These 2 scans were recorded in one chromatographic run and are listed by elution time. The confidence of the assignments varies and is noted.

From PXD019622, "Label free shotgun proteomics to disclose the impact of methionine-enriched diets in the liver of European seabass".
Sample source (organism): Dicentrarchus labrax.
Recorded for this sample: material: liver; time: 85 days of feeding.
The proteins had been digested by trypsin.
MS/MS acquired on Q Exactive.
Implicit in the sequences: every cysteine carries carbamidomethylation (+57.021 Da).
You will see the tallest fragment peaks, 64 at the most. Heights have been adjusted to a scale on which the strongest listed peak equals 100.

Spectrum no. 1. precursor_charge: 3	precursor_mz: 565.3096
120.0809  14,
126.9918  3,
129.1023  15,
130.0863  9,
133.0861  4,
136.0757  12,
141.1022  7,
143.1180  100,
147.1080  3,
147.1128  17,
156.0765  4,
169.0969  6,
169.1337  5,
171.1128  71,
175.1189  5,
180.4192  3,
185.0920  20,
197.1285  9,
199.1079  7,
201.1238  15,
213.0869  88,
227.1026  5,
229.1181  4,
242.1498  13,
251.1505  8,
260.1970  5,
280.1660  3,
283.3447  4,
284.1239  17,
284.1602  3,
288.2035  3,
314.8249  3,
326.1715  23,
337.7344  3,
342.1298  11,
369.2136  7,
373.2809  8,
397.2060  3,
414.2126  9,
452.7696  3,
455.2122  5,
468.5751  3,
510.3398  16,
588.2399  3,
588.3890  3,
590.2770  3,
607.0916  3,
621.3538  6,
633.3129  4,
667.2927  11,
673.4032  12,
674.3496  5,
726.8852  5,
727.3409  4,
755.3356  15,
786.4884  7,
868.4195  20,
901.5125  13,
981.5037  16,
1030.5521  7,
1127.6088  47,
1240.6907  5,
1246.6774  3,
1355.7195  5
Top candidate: not identified
Observed mass: 1692.907 Da

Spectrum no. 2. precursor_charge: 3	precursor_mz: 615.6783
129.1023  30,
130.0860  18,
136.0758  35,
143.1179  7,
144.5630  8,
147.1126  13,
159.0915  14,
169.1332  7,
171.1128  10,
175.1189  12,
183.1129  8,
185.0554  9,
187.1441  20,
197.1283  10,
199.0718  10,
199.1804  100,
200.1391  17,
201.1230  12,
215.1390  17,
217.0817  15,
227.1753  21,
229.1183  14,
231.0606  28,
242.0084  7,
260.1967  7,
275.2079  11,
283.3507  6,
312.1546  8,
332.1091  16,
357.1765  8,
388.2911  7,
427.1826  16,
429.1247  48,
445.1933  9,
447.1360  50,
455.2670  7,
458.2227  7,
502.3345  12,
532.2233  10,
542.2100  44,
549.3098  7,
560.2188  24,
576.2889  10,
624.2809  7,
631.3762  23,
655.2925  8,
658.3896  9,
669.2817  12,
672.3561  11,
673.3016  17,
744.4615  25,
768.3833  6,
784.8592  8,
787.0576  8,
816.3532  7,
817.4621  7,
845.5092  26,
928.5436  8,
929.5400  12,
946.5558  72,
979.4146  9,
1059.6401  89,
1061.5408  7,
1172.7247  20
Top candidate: no peptide assigned
Observed mass: 1844.013 Da